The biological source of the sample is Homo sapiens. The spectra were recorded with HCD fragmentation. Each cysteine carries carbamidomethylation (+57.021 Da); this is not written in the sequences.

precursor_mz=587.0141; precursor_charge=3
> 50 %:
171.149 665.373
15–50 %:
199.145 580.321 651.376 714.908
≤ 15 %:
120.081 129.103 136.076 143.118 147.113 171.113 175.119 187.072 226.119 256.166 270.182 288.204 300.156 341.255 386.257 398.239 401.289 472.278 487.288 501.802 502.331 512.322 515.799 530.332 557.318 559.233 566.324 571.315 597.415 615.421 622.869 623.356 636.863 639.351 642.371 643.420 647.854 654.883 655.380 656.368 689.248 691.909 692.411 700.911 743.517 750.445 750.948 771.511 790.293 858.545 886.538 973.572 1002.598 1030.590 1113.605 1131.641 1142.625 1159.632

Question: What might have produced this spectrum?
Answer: VKMVGLEGSDKLTILR
Confidence: 90%

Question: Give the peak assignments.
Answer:
y1 175.119
y2 288.204
y3 401.289
y9++ 501.802
y10-H2O++ 557.318
y10++ 566.324
y5-H2O 597.415
y5 615.421
y11++ 622.869
y12-H2O++ 642.371
y12++ 651.376
y13-H2O++ 691.909
y13-H2O++ isotope 692.411
y13++ 700.911
y6 743.517
y7 858.545
y9 1002.598
y10 1131.641

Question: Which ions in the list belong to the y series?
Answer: y1, y2, y3, y5, y6, y7, y9, y10, y11, y12 and y13.